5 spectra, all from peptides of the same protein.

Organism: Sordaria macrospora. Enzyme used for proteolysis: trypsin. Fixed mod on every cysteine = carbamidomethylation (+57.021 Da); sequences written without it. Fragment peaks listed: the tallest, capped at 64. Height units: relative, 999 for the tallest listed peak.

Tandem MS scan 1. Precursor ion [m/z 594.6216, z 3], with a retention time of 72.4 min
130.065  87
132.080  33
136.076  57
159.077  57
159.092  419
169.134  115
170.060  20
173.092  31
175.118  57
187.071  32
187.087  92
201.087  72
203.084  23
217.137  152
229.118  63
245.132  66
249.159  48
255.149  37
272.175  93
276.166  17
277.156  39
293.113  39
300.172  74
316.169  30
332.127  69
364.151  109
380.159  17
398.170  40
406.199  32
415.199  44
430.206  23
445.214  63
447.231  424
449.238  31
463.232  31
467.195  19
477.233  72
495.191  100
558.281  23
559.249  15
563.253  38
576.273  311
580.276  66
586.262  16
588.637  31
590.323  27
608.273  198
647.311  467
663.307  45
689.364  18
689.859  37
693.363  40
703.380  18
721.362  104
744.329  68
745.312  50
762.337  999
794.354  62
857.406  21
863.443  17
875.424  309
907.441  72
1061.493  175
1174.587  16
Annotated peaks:
- 175.12: y1+
- 276.17: y2+
- 447.23: y4+
- 576.27: y5+
- 647.31: y6+
- 762.34: y7+
- 875.42: y8+
- 1061.49: y9+
- 1174.59: y10+
- 245.13: b2+
- 316.17: b3+
- 445.21: b4+
- 608.27: b5+
- 721.36: b6+
- 907.44: b7+
- 430.21: y4-NH3+
- 559.25: y5-NH3+
- 744.33: y7-H2O+
- 745.31: y7-NH3+
- 857.41: y8-H2O+
- 217.14: a2+
- 580.28: a5+
- 693.36: a6+
- 159.08: int. DA-CO
- 173.09: int. AE-CO
- 187.07: int. DA
- 201.09: int. AE
- 203.08: int. MA
- 229.12: int. ID
- 249.16: int. YI-CO
- 272.18: int. IW-CO
- 277.16: int. YI
- 293.11: int. EY
- 300.17: int. IW
- 332.13: int. MAE
- 364.15: int. AEY
- 406.20: int. EYI
- 415.20: int. WID
- 463.23: int. YIW
- 477.23: int. AEYI
- 495.19: int. MAEY
- 136.08: imm Y
- 159.09: imm W
Rank 1: IMAEYIWIDAEGNTR (99%)

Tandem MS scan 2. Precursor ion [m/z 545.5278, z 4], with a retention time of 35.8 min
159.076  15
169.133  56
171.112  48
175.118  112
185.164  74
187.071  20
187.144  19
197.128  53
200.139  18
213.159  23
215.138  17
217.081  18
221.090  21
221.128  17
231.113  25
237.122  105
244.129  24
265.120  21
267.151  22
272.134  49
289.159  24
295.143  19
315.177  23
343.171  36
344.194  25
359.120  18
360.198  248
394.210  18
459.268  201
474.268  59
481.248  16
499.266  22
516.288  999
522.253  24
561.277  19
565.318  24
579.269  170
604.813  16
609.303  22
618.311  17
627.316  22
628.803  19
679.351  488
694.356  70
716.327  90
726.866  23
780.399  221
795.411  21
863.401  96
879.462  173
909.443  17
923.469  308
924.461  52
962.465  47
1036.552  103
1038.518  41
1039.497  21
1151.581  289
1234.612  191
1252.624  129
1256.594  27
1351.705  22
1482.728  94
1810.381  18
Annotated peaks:
- 175.12: y1+
- 289.16: y2+
- 360.20: y3+
- 459.27: y4+
- 516.29: y5+
- 679.35: y6+
- 780.40: y7+
- 215.14: b2+
- 565.32: b5+
- 694.36: b6+
- 795.41: b7+
- 923.47: b9+
- 1036.55: b10+
- 1151.58: b11+
- 1252.62: b12+
- 272.13: y2-NH3+
- 343.17: y3-NH3+
- 499.27: y5-NH3+
- 197.13: b2-H2O+
- 1234.61: b12-H2O+
- 1482.73: b14-H2O+
- 187.14: a2+
- 159.08: int. TG
- 217.08: int. DT
- 221.09: int. YG
- 315.18: int. TGR
Rank 1: LTGRHETGAIDTFTYGVANR (99%)
Another precursor seems to contribute: LGGEDKKPVFFVFHGGSGSSK (4+, m/z 545.78): b2+ 171.11, y6+ 522.25, y7+ 579.27, y8+ 716.33, y9+ 863.40, y10+ 962.47

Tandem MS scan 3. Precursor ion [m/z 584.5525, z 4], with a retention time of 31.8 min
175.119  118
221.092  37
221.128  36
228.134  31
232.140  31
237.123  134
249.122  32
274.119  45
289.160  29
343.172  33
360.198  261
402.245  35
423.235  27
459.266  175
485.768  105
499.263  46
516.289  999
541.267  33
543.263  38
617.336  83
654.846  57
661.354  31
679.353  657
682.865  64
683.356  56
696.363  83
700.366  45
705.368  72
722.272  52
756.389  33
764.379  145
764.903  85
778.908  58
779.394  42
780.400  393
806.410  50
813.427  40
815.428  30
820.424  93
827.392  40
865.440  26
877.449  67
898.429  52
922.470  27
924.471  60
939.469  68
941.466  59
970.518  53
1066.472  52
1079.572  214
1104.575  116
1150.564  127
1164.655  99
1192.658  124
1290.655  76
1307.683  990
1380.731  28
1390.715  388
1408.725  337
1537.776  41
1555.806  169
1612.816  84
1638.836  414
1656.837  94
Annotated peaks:
- 175.12: y1+
- 289.16: y2+
- 360.20: y3+
- 459.27: y4+
- 516.29: y5+
- 679.35: y6+
- 780.40: y7+
- 1079.57: b10+
- 1192.66: b11+
- 1307.68: b12+
- 1408.73: b13+
- 1555.81: b14+
- 1656.84: b15+
- 343.17: y3-NH3+
- 499.26: y5-NH3+
- 1290.66: b12-NH3+
- 1390.72: b13-H2O+
- 696.36: b13-NH3++
- 1537.78: b14-H2O+
- 1638.84: b15-H2O+
- 820.42: b15-NH3++
- 1164.66: a11+
- 1380.73: a13+
- 221.09: int. YG
- 221.13: int. TF-CO
- 228.13: int. GVA
- 249.12: int. TF
Rank 1: RLTGRHETGAIDTFTYGVANR (99%)

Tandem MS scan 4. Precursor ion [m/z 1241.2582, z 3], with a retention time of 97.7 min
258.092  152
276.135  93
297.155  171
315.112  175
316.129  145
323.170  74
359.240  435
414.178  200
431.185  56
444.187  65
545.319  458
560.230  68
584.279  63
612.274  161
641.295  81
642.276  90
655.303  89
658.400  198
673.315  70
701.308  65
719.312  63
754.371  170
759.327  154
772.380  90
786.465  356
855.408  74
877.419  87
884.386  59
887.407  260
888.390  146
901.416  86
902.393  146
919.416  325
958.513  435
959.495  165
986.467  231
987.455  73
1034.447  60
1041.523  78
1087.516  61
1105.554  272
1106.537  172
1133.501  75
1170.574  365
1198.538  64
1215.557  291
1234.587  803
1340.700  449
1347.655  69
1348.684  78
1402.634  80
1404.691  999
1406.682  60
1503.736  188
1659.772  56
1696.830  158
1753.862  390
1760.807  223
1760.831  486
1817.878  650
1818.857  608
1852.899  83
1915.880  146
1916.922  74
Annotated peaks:
- 359.24: y3+
- 545.32: y4+
- 658.40: y5+
- 786.47: y6+
- 958.51: y8+
- 1105.55: y9+
- 1234.59: y10+
- 1347.66: y11+
- 1404.69: y12+
- 1503.74: y13+
- 1760.83: y15+
- 1817.88: y16+
- 1916.92: y17+
- 673.32: b7+
- 772.38: b8+
- 919.42: b9+
- 1087.52: b11+
- 1215.56: b12+
- 1340.70: y12-CH4SO+
- 1753.86: y16-CH4SO+
- 655.30: b7-H2O+
- 754.37: b8-H2O+
- 901.42: b9-H2O+
- 902.39: b9-NH3+
- 1198.54: b12-NH3+
- 1659.77: b15-H2O+
- 258.09: int. PC
- 276.14: int. FQ
- 297.16: int. PAQ
- 315.11: int. GPC
- 316.13: int. WE
- 414.18: int. VGPC
- 444.19: int. QWE
- 612.27: int. PAQWE
Rank 1: ISGTNAEVM[Oxidation]PAQWEFQVGPCVGIEM[Oxidation]GDQLWLAR (99%)

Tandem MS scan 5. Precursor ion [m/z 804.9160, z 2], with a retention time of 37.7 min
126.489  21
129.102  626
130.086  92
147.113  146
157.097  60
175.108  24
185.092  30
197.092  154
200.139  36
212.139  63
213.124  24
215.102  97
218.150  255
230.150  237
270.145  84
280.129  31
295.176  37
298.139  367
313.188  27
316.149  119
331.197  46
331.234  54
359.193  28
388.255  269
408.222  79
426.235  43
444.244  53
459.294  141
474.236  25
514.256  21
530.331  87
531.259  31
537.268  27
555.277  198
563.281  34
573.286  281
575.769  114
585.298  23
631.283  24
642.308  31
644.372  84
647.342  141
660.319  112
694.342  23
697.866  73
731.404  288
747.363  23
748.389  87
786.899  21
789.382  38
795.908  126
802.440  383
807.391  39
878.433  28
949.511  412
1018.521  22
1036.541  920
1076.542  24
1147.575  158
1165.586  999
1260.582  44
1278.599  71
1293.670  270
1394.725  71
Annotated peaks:
- 147.11: y1+
- 218.15: y2+
- 331.23: y3+
- 388.26: y4+
- 459.29: y5+
- 530.33: y6+
- 644.37: y7+
- 731.40: y8+
- 802.44: y9+
- 949.51: y10+
- 1036.54: y11+
- 1165.59: y12+
- 1293.67: y13+
- 647.34: y13++
- 1394.73: y14+
- 697.87: y14++
- 748.39: y15++
- 215.10: b2+
- 316.15: b3+
- 444.24: b4+
- 573.29: b5+
- 660.32: b6+
- 807.39: b7+
- 878.43: b8+
- 575.77: b11++
- 1278.60: b13+
- 129.10: y1-H2O+
- 130.09: y1-NH3+
- 200.14: y2-H2O+
- 1018.52: y11-H2O+
- 1147.58: y12-H2O+
- 197.09: b2-H2O+
- 298.14: b3-H2O+
- 426.24: b4-H2O+
- 555.28: b5-H2O+
- 642.31: b6-H2O+
- 789.38: b7-H2O+
- 1260.58: b13-H2O+
- 631.28: b13-NH3++
- 795.91: prec-H2O++
- 212.14: int. TK-H2O
- 230.15: int. TK
- 313.19: int. AAGL
- 331.20: int. TTK
- 359.19: int. TKE
Rank 1: [Acetyl]-ATTKESFASNAAGLAK (99%)

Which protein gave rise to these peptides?
Glutamine synthetase (SMACR_09041, A0A8S8ZJC2).

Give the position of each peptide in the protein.
ATTKESFASNAAGLAK (2-17), IMAEYIWIDAEGNTR (27-41), ISGTNAEVMPAQWEFQVGPCVGIEMGDQLWLAR (193-225), RLTGRHETGAIDTFTYGVANR (298-318), LTGRHETGAIDTFTYGVANR (299-318).

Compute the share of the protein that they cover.
A total of 85 of 368 residues (23%).